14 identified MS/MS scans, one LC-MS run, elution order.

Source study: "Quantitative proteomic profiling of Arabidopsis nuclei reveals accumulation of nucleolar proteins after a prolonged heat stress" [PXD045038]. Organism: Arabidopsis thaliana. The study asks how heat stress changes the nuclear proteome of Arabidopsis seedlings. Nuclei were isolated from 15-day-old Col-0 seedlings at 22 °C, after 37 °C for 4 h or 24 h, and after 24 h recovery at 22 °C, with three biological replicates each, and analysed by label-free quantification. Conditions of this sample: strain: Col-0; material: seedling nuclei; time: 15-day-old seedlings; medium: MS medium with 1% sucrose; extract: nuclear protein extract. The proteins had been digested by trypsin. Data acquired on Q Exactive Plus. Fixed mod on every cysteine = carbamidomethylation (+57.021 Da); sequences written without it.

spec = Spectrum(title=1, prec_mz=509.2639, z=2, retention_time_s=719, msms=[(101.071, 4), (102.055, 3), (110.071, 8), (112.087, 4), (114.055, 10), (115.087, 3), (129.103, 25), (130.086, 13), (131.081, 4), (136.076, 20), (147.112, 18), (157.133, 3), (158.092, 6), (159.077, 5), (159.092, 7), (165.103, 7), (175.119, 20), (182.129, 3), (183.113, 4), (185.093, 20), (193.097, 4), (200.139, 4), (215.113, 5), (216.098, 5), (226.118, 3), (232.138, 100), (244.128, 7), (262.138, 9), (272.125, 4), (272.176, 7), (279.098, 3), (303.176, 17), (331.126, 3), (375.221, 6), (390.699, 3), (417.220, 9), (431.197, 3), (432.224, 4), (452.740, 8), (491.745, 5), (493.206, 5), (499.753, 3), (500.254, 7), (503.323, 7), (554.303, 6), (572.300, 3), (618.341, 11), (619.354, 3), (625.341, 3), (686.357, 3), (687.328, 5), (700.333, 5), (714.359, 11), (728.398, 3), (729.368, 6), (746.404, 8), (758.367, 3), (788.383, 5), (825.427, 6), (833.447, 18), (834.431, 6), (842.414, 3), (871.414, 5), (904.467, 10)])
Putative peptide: [+42.0106]-AASQDKLDK
Posterior probability: 0.99
Matched intensity: 39% | Precursor neutral mass: 1016.513 Da | Stretches of unproven order: none
Marked peaks: 101.071 immonium Q | 114.055 b1 | 129.103 y1-H2O | 130.086 y1-NH3 | 147.112 y1 | 185.093 b2 | 244.128 a3 | 262.138 y2 | 272.125 b3 | 331.126 SQD internal | 375.221 y3 | 417.220 y7^2 | 452.740 y8^2 | 500.254 parent-H2O^2 | 503.323 y4 | 618.341 y5 | 728.398 y6-H2O | 729.368 y6-NH3 | 746.404 y6 | 833.447 y7 | 871.414 b8 | 904.467 y8

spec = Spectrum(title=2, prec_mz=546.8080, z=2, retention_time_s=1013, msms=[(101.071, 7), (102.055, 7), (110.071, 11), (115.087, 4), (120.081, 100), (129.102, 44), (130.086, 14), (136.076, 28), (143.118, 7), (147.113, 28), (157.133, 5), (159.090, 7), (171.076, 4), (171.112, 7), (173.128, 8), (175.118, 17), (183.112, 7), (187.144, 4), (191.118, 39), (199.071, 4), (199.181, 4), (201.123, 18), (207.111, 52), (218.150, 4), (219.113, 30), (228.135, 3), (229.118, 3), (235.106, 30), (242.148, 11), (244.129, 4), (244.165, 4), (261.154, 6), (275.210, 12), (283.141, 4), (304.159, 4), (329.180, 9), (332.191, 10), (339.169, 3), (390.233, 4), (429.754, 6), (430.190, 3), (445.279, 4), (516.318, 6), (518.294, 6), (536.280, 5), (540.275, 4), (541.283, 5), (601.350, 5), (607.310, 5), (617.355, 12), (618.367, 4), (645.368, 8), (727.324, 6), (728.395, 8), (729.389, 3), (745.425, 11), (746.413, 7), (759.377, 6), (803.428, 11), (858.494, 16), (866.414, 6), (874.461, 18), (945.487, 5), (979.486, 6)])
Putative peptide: SFLQVQDKK
Posterior probability: 0.99
Matched intensity: 49% | Precursor neutral mass: 1091.601 Da | Stretches of unproven order: S1-F2
Marked peaks: 101.071 immonium Q | 120.081 immonium F | 129.102 y1-H2O | 130.086 y1-NH3 | 147.113 y1 | 207.111 a2 | 228.135 QV internal | 235.106 b2 | 242.148 LQ internal | 244.129 DK internal | 275.210 y2 | 390.233 y3 | 429.754 y7^2 | 518.294 y4 | 617.355 y5 | 728.395 y6-NH3 | 745.425 y6 | 858.494 y7

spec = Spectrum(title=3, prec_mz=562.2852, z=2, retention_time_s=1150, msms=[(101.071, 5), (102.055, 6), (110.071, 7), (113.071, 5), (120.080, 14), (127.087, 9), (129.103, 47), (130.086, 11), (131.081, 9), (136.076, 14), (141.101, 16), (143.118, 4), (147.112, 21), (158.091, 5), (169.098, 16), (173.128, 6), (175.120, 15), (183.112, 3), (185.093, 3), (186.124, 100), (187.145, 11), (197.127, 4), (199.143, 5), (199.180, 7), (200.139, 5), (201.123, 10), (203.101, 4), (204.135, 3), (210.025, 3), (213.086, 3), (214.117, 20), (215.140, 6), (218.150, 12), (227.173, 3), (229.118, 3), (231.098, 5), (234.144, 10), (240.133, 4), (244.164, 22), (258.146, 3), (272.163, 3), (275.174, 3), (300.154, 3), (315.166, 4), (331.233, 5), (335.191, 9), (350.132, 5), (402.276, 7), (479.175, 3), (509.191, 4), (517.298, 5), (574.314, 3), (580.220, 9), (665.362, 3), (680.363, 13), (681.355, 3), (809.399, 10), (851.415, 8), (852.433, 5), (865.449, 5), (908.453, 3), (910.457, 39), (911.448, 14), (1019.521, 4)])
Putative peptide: NSLEYEIGAK
Posterior probability: 0.99
Matched intensity: 26% | Protein: (thale cress) hypothetical protein (AT9943_LOCUS12471, A0A7G2ETX9) | Precursor neutral mass: 1122.556 Da | Stretches of unproven order: N1-L3, E6-I7
Marked peaks: 102.055 immonium E | 129.103 y1-H2O | 130.086 y1-NH3 | 136.076 immonium Y | 147.112 y1 | 200.139 y2-H2O | 201.123 y2-NH3 | 218.150 y2 | 258.146 y3-NH3 | 275.174 y3 | 315.166 b3 | 517.298 y5 | 680.363 y6 | 809.399 y7

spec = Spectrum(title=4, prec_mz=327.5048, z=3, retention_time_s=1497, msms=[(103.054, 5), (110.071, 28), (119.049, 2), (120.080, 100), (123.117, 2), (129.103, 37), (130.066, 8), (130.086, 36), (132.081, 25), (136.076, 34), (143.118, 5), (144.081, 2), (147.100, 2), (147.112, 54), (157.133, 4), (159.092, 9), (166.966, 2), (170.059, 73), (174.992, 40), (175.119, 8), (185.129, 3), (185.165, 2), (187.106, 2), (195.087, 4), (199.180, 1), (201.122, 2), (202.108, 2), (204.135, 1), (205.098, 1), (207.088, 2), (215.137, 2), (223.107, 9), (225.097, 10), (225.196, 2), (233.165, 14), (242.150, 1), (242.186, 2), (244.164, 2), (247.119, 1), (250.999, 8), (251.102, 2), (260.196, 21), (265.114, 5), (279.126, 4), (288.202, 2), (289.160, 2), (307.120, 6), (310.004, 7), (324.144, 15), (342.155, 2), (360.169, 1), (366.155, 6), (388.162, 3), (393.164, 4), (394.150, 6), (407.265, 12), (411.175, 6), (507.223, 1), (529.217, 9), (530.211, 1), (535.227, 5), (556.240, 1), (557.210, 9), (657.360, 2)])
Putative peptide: WHSYFIK
Posterior probability: 0.99
Matched intensity: 58% | Protein: Probable pyridoxal 5'-phosphate synthase subunit PDX2 (PDX2, Q8LAD0) | Precursor neutral mass: 979.493 Da | Stretches of unproven order: W1-H2
Marked peaks: 110.071 immonium H | 120.080 immonium F | 129.103 y1-H2O | 130.086 y1-NH3 | 136.076 immonium Y | 147.112 y1 | 159.092 immonium W | 204.135 y3^2 | 207.088 HS-H2O internal | 223.107 SY-CO internal | 225.097 HS internal | 242.186 y2-H2O | 251.102 SY internal | 260.196 y2 | 324.144 b2 | 388.162 HSY internal | 393.164 b3-H2O | 407.265 y3 | 411.175 b3 | 535.227 HSYF internal | 657.360 y5

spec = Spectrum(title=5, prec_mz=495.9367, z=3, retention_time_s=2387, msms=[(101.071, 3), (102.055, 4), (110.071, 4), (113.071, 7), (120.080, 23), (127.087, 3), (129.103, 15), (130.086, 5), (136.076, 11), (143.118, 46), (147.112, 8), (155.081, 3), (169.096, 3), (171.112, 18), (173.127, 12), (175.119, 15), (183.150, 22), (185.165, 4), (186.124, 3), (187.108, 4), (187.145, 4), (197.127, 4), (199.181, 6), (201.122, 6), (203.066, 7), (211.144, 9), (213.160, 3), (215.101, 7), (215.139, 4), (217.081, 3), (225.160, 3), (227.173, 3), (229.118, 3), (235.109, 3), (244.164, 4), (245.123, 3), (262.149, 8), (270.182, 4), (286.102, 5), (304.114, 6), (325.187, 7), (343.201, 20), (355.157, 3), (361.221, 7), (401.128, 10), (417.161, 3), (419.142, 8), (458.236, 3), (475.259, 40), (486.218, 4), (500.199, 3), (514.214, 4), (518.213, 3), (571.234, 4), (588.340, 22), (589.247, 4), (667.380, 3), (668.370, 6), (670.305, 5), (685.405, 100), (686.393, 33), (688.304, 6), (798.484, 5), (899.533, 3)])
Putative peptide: GLVDSDTLPLNVSR
Posterior probability: 0.99
Matched intensity: 69% | Precursor neutral mass: 1484.788 Da | Stretches of unproven order: G1-L2, D4-D6
Marked peaks: 143.118 a2 | 169.096 VS-H2O internal | 171.112 b2 | 175.119 y1 | 183.150 LP-CO internal | 185.165 LV-CO internal | 187.108 VS internal | 187.145 TL-CO internal | 197.127 TL-H2O internal | 203.066 DS internal | 211.144 LP internal | 213.160 LV internal | 215.101 VD internal | 215.139 TL internal | 217.081 DT internal | 245.123 y2-NH3 | 262.149 y2 | 270.182 b3 | 286.102 SDT-H2O internal | 304.114 SDT internal | 325.187 PLN internal | 343.201 y6^2 | 361.221 y3 | 417.161 VDSD internal | 419.142 DSDT internal | 458.236 y4-NH3 | 475.259 y4 | 588.340 y5 | 667.380 y6-H2O | 668.370 y6-NH3 | 670.305 b7-H2O | 685.405 y6 | 688.304 b7 | 798.484 y7 | 899.533 y8

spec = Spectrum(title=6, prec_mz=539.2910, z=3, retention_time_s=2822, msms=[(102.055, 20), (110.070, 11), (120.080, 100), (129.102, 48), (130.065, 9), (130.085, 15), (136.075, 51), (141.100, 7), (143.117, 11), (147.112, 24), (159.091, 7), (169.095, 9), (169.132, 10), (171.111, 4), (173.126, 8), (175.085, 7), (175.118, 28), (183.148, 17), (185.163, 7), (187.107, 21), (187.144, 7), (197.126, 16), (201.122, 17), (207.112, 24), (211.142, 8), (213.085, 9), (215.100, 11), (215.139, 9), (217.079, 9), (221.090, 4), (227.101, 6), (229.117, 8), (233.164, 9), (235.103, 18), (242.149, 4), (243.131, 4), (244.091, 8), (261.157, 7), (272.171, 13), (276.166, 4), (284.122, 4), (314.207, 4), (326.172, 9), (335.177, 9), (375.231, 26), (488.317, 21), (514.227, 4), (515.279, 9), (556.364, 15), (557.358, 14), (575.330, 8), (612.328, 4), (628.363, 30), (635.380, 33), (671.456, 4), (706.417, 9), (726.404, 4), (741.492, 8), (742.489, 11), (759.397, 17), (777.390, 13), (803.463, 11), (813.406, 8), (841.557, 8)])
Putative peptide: VGPETITDPAFLVTR
Posterior probability: 0.90
Matched intensity: 35% | Precursor neutral mass: 1614.851 Da | Stretches of unproven order: V1-D8
Marked peaks: 102.055 immonium E | 120.080 immonium F | 129.102 a2 | 175.118 y1 | 276.166 y2 | 284.122 GPE internal | 314.207 LVT internal | 375.231 y3 | 488.317 y4 | 635.380 y5 | 706.417 y6 | 803.463 y7 | 813.406 b8

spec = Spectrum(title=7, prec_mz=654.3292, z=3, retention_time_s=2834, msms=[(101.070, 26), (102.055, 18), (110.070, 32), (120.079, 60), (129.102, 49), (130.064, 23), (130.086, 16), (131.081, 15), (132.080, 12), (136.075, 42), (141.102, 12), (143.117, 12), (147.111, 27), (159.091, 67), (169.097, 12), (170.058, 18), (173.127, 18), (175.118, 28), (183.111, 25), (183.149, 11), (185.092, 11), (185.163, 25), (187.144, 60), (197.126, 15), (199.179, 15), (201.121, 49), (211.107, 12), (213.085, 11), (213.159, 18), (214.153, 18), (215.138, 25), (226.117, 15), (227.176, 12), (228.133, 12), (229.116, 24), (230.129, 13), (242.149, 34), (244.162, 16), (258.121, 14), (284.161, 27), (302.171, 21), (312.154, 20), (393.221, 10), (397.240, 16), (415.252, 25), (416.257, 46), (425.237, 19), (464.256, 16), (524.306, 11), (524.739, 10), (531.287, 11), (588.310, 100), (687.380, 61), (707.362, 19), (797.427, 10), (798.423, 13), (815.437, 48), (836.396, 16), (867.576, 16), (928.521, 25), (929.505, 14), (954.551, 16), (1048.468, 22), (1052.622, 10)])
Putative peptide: STIIVPAGSSPDEGWAAFR
Posterior probability: 0.90
Matched intensity: 24% | Precursor neutral mass: 1959.966 Da | Stretches of unproven order: S1-I3, V5-S10, P11-D12, G14-W15, A17-F18
Marked peaks: 102.055 immonium E | 120.079 immonium F | 159.091 immonium W | 175.118 y1 | 226.117 PAG internal | 284.161 b3-H2O | 302.171 b3 | 393.221 y3 | 397.240 b4-H2O | 415.252 b4 | 464.256 y4 | 524.739 y9^2 | 707.362 y6 | 836.396 y7 | 1048.468 y9

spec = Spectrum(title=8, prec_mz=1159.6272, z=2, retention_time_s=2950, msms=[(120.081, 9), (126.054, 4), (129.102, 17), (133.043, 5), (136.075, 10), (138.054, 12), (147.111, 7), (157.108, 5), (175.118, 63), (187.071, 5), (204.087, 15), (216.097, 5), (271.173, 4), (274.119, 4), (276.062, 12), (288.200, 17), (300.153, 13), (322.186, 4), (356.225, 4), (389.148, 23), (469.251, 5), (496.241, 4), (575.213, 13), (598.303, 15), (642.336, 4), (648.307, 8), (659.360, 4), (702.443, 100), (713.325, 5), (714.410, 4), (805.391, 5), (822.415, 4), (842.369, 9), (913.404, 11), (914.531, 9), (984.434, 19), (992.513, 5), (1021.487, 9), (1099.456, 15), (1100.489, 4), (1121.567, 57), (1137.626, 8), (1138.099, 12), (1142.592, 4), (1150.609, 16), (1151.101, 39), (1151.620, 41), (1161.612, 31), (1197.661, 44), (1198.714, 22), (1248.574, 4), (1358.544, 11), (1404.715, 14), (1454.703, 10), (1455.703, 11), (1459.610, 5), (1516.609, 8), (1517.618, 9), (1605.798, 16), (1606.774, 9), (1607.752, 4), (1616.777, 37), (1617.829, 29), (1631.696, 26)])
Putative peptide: RFQQVYVAEPSVPDTISILR
Posterior probability: 0.90
Matched intensity: 48% | Precursor neutral mass: 2317.240 Da | Stretches of unproven order: R1-V5, V7-A8, P10-V12, P13-D14, T15-I18
Marked peaks: 120.081 immonium F | 136.075 immonium Y | 157.108 y1-H2O | 175.118 y1 | 271.173 y2-NH3 | 288.200 y2 | 300.153 VAE internal | 642.336 b5-NH3 | 659.360 b5 | 702.443 y6 | 805.391 b6-NH3 | 822.415 b6 | 914.531 y8 | 992.513 b8 | 1121.567 b9 | 1150.609 parent-H2O^2 | 1151.101 parent-NH3^2 | 1197.661 y11 | 1404.715 b12 | 1616.777 b14

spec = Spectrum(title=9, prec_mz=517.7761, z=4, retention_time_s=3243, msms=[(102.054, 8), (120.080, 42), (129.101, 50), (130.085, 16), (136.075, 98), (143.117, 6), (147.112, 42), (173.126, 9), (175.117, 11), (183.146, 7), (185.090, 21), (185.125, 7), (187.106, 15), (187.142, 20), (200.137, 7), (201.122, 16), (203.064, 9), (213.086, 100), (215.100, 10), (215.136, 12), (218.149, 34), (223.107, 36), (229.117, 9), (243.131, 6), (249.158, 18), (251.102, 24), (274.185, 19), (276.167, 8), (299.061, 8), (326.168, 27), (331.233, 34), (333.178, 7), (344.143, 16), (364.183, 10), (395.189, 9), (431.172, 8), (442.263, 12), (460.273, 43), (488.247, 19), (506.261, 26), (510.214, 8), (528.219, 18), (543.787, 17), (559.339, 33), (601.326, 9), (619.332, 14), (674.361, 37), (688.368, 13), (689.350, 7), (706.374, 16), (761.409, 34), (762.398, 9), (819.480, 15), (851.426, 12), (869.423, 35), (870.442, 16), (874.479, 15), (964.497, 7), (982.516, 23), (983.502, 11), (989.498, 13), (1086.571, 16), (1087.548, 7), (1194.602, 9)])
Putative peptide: KFETLSYLPDLSDVELAK
Posterior probability: 0.99
Matched intensity: 86% | Precursor neutral mass: 2067.075 Da | Stretches of unproven order: K1-F2, E3-T4, Y7-L8
Marked peaks: 102.054 immonium E | 120.080 immonium F | 129.101 y1-H2O | 130.085 y1-NH3 | 136.075 immonium Y | 147.112 y1 | 185.090 PD-CO internal | 185.125 LA internal | 187.106 DV-CO internal | 187.142 TL-CO internal | 200.137 y2-H2O | 201.122 y2-NH3 | 203.064 SD internal | 213.086 PD internal | 215.100 DV internal | 215.136 TL internal | 218.149 y2 | 223.107 SY-CO internal | 229.117 DL internal | 243.131 EL internal | 251.102 SY internal | 276.167 b2 | 326.168 LPD internal | 331.233 y3 | 344.143 DVE internal | 364.183 LSY internal | 431.172 DLSD internal | 442.263 y4-H2O | 460.273 y4 | 488.247 b4-H2O | 506.261 b4 | 543.787 y10^2 | 559.339 y5 | 601.326 b5-H2O | 619.332 b5 | 674.361 y6 | 688.368 b6-H2O | 689.350 b6-NH3 | 706.374 b6 | 761.409 y7 | 851.426 b7-H2O | 869.423 b15^2 | 874.479 y8 | 964.497 b8-H2O | 982.516 b8 | 989.498 y9 | 1086.571 y10 | 1194.602 b10

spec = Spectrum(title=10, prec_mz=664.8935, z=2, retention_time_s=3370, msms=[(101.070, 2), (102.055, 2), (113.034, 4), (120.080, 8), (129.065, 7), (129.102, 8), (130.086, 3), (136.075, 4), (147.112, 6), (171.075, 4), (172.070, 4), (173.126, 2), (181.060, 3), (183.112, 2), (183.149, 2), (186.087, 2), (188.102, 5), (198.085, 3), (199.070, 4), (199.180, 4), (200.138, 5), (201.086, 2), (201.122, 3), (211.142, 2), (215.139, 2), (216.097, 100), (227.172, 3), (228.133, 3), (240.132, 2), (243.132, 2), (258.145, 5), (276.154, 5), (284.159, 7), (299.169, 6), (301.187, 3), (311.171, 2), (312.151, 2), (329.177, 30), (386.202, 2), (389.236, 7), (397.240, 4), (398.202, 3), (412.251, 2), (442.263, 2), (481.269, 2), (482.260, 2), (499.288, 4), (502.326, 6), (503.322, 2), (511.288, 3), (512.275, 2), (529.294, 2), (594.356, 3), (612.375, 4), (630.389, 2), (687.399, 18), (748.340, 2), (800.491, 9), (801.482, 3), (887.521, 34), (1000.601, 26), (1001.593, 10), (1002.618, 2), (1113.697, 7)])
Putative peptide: TNILSLGQLLEK
Posterior probability: 0.99
Matched intensity: 78% | Precursor neutral mass: 1327.772 Da | Stretches of unproven order: T1-N2
Marked peaks: 101.070 immonium Q | 102.055 immonium E | 129.102 y1-H2O | 130.086 y1-NH3 | 147.112 y1 | 173.126 LS-CO internal | 183.112 LS-H2O internal | 186.087 GQ internal | 188.102 a2 | 198.085 b2-H2O | 199.070 b2-NH3 | 200.138 NI-CO internal | 201.122 LS internal | 215.139 LE-CO internal | 216.097 b2 | 228.133 NI internal | 243.132 LE internal | 258.145 y2-H2O | 276.154 y2 | 299.169 LGQ internal | 301.187 a3 | 311.171 b3-H2O | 312.151 b3-NH3 | 329.177 b3 | 386.202 SLGQ internal | 389.236 y3 | 412.251 LGQL internal | 442.263 b4 | 502.326 y4 | 511.288 b5-H2O | 512.275 b5-NH3 | 529.294 b5 | 612.375 y5-H2O | 630.389 y5 | 687.399 y6 | 800.491 y7 | 887.521 y8 | 1000.601 y9 | 1113.697 y10

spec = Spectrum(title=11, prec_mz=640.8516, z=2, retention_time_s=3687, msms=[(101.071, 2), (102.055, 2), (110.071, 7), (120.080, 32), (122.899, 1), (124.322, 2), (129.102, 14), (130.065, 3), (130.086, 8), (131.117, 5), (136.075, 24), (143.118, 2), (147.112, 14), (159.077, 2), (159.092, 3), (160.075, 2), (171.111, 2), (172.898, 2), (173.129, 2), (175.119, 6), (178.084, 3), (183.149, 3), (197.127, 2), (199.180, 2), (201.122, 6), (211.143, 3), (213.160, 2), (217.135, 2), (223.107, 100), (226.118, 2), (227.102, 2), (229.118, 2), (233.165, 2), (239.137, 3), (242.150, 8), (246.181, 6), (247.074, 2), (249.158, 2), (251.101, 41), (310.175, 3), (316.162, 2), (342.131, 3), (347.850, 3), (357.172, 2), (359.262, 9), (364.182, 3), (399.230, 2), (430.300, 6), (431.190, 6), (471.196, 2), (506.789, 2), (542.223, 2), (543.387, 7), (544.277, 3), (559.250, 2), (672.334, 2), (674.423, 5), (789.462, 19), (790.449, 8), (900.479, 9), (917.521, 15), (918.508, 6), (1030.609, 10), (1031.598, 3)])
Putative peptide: SYLQDMLALVK
Posterior probability: 0.99
Matched intensity: 68% | Protein: Cytochrome b-c1 complex subunit 7-2, mitochondrial (QCR7-2, F4JWS8) | Precursor neutral mass: 1279.689 Da | Stretches of unproven order: S1-Y2
Marked peaks: 101.071 immonium Q | 129.102 y1-H2O | 130.086 y1-NH3 | 136.075 immonium Y | 147.112 y1 | 213.160 LV internal | 223.107 a2 | 242.150 LQ internal | 246.181 y2 | 247.074 DM internal | 251.101 b2 | 357.172 LQD internal | 359.262 y3 | 364.182 b3 | 430.300 y4 | 431.190 DMLA internal | 506.789 y9-H2O^2 | 543.387 y5 | 674.423 y6 | 789.462 y7 | 900.479 y8-NH3 | 917.521 y8 | 1030.609 y9

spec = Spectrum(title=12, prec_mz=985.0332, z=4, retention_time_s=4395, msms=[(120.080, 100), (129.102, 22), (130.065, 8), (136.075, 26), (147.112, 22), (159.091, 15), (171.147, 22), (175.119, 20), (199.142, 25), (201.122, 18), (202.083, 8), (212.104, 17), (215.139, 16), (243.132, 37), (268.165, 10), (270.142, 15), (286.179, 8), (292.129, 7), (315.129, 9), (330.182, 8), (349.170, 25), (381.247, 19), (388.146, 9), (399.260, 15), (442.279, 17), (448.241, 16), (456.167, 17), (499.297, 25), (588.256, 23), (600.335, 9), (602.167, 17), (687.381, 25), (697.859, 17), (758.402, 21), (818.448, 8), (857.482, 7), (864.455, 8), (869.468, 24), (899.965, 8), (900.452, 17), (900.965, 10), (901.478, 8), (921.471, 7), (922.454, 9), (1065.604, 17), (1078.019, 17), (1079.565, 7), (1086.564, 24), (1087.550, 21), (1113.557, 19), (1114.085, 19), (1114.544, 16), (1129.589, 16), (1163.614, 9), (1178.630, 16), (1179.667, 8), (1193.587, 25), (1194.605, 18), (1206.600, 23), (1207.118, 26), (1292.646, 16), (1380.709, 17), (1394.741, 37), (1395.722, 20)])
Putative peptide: VVSIVNQEPVLFSLSVAENIAYGLPNEHVSKDDIIK
Posterior probability: 0.90
Matched intensity: 41% | Precursor neutral mass: 3936.104 Da | Stretches of unproven order: V5-E8, P9-V10, L11-L14, S15-V16, A17-I20, Y22-L24, P25-V29, S30-I35
Marked peaks: 120.080 immonium F | 129.102 y1-H2O | 136.075 immonium Y | 147.112 y1 | 171.147 a2 | 199.142 b2 | 268.165 b3-H2O | 286.179 b3 | 292.129 AYG internal | 315.129 AEN internal | 381.247 b4-H2O | 399.260 b4 | 697.859 y12^2 | 818.448 y7 | 864.455 y15^2 | 869.468 b8 | 899.965 y16^2 | 1065.604 b10 | 1113.557 y20^2 | 1206.600 y22^2 | 1394.741 y12 | 1395.722 b13-NH3

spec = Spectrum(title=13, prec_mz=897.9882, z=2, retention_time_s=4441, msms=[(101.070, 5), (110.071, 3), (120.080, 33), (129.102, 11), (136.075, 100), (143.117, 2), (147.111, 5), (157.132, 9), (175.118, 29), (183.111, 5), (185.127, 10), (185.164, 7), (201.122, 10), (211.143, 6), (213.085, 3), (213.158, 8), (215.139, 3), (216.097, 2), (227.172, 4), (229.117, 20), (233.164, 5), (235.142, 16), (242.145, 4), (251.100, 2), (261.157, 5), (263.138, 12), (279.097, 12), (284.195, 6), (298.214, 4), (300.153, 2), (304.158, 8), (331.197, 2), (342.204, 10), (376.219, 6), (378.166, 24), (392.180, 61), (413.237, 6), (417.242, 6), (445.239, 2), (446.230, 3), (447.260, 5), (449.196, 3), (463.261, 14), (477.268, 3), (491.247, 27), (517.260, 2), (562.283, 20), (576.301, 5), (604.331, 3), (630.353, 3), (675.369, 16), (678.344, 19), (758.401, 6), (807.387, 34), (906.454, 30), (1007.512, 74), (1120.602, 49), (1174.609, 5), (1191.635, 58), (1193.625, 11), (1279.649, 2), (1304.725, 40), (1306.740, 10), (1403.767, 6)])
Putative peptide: LDYVLALTVENFLER
Posterior probability: 0.99
Matched intensity: 83% | Precursor neutral mass: 1793.962 Da | Stretches of unproven order: L1-D2, N11-F12
Marked peaks: 120.080 immonium F | 136.075 immonium Y | 157.132 LA-CO internal | 175.118 y1 | 185.127 LA internal | 185.164 VL-CO internal | 201.122 a2 | 213.158 VL internal | 215.139 LT internal | 229.117 b2 | 233.164 FL-CO internal | 235.142 YV-CO internal | 251.100 DY-CO internal | 261.157 FL internal | 263.138 YV internal | 279.097 DY internal | 284.195 VLA internal | 304.158 y2 | 376.219 YVL internal | 378.166 DYV internal | 392.180 b3 | 417.242 y3 | 447.260 YVLA internal | 491.247 b4 | 604.331 b5 | 675.369 b6 | 678.344 y5 | 807.387 y6 | 906.454 y7 | 1007.512 y8 | 1120.602 y9 | 1174.609 y10-NH3 | 1191.635 y10 | 1304.725 y11 | 1403.767 y12

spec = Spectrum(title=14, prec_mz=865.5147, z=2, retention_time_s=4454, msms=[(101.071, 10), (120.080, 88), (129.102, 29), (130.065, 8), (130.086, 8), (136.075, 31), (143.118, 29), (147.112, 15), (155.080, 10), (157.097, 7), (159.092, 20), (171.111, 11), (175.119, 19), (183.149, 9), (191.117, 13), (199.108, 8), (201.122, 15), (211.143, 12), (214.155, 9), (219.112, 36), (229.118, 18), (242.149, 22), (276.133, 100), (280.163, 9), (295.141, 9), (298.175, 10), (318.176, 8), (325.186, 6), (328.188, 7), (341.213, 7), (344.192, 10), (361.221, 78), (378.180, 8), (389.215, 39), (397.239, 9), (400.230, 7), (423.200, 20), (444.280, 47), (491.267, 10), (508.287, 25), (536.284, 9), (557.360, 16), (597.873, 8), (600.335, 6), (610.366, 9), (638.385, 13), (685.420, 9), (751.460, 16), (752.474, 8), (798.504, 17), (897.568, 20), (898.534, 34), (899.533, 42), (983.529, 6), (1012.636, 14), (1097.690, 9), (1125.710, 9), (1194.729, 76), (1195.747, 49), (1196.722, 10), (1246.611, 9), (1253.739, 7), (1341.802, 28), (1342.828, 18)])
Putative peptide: FAGIFPTVVLQLPSLK
Posterior probability: 0.99
Matched intensity: 66% | Precursor neutral mass: 1729.015 Da | Stretches of unproven order: F1-A2, T7-V8, P13-L15
Marked peaks: 101.071 immonium Q | 120.080 immonium F | 129.102 y1-H2O | 130.086 y1-NH3 | 143.118 GI-CO internal | 147.112 y1 | 171.111 GI internal | 183.149 LP-CO internal | 191.117 a2 | 199.108 PT internal | 201.122 TV internal | 211.143 LP internal | 214.155 LQ-CO internal | 219.112 b2 | 242.149 LQ internal | 276.133 b3 | 280.163 PTV-H2O internal | 298.175 PTV internal | 341.213 VLQ internal | 361.221 a4 | 389.215 b4 | 397.239 PTVV internal | 444.280 y4 | 508.287 a5 | 536.284 b5 | 557.360 y5 | 597.873 y11^2 | 638.385 PTVVLQ internal | 685.420 y6 | 798.504 y7 | 897.568 y8 | 1097.690 y10 | 1194.729 y11 | 1341.802 y12